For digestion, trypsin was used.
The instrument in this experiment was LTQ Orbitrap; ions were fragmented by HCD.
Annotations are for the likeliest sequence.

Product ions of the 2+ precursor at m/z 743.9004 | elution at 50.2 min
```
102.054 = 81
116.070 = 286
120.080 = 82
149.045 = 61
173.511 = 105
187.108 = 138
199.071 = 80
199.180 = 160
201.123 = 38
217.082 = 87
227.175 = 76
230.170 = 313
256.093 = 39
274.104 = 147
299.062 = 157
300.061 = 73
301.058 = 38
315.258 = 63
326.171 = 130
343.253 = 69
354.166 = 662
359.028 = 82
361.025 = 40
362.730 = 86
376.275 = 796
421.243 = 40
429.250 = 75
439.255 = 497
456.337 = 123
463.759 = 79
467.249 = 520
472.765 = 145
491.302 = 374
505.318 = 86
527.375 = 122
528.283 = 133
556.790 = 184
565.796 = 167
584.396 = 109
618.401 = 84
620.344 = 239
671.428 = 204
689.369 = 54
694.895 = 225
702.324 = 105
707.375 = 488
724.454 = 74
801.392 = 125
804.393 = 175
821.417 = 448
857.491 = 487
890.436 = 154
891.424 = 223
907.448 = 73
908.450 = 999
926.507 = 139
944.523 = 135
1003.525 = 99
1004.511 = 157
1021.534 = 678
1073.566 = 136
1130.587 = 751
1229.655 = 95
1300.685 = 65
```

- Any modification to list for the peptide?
  Yes, this peptide has a TMT 6/10/11-plex tag on the N-terminus.

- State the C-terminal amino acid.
  Proline (P)

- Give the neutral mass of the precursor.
  1485.786 Da, found by subtracting 1.00728 from the m/z and multiplying the difference by 2.

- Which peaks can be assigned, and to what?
  y1 +P	116.07
y2 +A	187.11
b1 +[+229.1629]-I	343.25
b2 +L	456.34
b3 +A	527.38
b4 +G	584.40
b5 +S	671.43
b7 +AD	857.49
b8 +S	944.52
b9 +E	1073.57
b10 +G	1130.59
b11 +V	1229.66
b12 +A	1300.69
b6-H2O	724.45
b8-H2O	926.51
a1	315.26
int SAD-H2O	256.09
int SAD	274.10
imm E	102.05
cleaved tag	230.17

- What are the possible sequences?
  [+229.1629]-ILAGSADSEGVAAP, 0.99